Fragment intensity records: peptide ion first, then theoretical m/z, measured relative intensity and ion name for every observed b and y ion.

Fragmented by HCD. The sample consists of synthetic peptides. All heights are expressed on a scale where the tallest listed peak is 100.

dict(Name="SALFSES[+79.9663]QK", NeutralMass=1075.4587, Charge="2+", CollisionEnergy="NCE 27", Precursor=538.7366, masses=[147.11, 159.08, 272.16, 275.17, 403.16, 419.23, 442.17, 459.70, 495.22, 506.26, 571.21, 658.24, 805.31, 918.40, 989.43], heights=[5, 45, 47, 5, 4, 6, 7, 16, 2, 2, 3, 77, 100, 39, 2], ion=["y1+", "b2+", "b3+", "y2+", "y6++", "b4+", "y3+", "y7++", "y8++", "b5+", "y4+", "y5+", "y6+", "y7+", "y8+"])

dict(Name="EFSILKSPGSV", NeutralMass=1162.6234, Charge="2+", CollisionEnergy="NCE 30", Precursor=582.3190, masses=[118.09, 205.12, 277.12, 359.19, 364.15, 400.75, 446.22, 477.23, 574.32, 590.32, 687.40, 800.49, 805.45, 887.52, 959.52, 1046.55], heights=[19, 19, 24, 58, 14, 2, 36, 4, 62, 2, 100, 19, 5, 47, 4, 3], ion=["y1+", "y2+", "b2+", "y4+", "b3+", "y8++", "y5+", "b4+", "y6+", "b5+", "y7+", "y8+", "b7+", "y9+", "b9+", "b10+"])

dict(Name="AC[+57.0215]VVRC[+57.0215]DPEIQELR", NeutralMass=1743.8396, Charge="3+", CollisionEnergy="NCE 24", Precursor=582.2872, masses=[175.12, 232.08, 288.20, 329.70, 331.14, 417.25, 430.21, 431.19, 442.75, 479.72, 544.24, 545.30, 586.31, 600.78, 664.81, 707.86, 729.33, 757.39, 787.43, 837.41, 861.37, 884.48, 1087.47, 1200.55], heights=[3, 31, 6, 9, 10, 10, 2, 18, 29, 5, 20, 39, 2, 5, 2, 46, 2, 100, 9, 7, 27, 24, 18, 3], ion=["y1+", "b2+", "y2+", "y5++", "b3+", "y3+", "b4+", "b7++", "y7++", "b8++", "b9++", "y4+", "b5+", "b10++", "b11++", "y11++", "b12++", "y12++", "y6+", "y13++", "b7+", "y7+", "b9+", "b10+"])

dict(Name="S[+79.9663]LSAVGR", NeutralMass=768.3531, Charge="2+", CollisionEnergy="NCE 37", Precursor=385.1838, masses=[175.12, 232.14, 281.09, 331.21, 402.25, 489.28, 602.36], heights=[53, 64, 5, 100, 50, 85, 5], ion=["y1+", "y2+", "b2+", "y3+", "y4+", "y5+", "y6+"])